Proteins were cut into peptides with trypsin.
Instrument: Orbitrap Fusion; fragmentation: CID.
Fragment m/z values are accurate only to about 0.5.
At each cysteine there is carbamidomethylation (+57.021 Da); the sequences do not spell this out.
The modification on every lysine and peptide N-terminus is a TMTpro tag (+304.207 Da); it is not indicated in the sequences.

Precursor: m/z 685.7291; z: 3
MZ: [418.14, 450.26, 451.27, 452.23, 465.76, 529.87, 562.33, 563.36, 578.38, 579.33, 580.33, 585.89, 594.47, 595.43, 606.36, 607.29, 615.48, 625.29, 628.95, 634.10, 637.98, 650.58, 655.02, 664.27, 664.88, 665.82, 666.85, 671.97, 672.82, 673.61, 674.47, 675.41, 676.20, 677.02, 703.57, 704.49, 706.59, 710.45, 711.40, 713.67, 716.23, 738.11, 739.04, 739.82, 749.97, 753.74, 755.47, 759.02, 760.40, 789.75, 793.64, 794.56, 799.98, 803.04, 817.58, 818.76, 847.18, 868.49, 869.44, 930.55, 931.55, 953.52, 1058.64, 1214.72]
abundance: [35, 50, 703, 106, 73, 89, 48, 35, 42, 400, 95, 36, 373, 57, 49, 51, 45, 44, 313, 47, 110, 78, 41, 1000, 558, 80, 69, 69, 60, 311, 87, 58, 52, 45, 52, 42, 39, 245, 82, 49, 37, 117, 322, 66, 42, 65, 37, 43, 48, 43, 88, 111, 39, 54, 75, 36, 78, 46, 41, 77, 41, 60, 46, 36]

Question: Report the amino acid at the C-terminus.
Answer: Lysine, i.e. K.

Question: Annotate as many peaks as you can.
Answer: 451.27 y1, 579.33 y2, 710.45 y3, 868.49 y5, 817.58 b5, 930.55 b6, 465.76 b6^2, 1058.64 b7, 529.87 b7^2, 594.47 b8^2, 637.98 b9^2, 673.61 b10^2, 739.04 b11^2, 562.33 y2-NH3, 628.95 b9-H2O^2, 664.27 b10-H2O^2, 452.23 y1+i, 580.33 y2+i, 711.40 y3+i, 818.76 b5+i, 931.55 b6+i

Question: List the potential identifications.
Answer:
1. AISQILQESAMQK	99%

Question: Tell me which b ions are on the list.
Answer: b5, b6, b7, b8, b9, b10 and b11.